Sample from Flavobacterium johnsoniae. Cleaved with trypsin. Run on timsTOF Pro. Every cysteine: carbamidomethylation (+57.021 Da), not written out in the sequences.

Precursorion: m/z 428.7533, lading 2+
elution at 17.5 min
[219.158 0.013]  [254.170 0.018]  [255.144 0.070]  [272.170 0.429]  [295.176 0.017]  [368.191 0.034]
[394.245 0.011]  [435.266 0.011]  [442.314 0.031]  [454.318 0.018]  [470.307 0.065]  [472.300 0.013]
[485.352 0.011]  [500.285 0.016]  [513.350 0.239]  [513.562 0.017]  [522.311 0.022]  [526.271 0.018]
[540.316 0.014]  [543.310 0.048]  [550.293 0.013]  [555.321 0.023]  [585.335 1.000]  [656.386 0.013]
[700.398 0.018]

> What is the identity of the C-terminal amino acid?
R, that is, arginine.

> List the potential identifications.
SLLRDPR
Reliability: firm, 99%

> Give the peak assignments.
255.144 → y2-NH3
272.170 → y2
442.314 → a4
470.307 → b4
526.271 → y4-NH3
543.310 → y4
585.335 → b5
656.386 → y5

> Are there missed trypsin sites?
1 found, after R4.

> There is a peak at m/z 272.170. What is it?
m/z 272.170 is assigned as y2, that is, the last 2 residues (PR), charge 1+.

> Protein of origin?
oxoglutarate dehydrogenase (succinyl-transferring) (SAMN05444388_101694, A0A1M6QCM0), residues 774 to 780 (shared; other genes: 1).